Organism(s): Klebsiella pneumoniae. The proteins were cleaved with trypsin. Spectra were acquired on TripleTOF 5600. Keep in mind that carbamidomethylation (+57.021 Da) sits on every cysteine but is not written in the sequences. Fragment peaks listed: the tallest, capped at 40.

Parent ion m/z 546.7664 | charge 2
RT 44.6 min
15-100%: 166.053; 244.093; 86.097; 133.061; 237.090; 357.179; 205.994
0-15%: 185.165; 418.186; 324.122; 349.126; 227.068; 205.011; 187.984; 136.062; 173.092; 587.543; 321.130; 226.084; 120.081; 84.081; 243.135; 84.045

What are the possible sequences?
DQIIEAVSAM[+15.9949]
Probability: 99%

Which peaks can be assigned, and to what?
imm(E-H2O): 84.05
imm(L/I): 86.10
y1: 166.05
y2-CH4SO: 173.09
b2-H2O: 226.08
b2-NH3: 227.07
y2: 237.09
int. IE: 243.14
b2: 244.09
y3: 324.12
b3: 357.18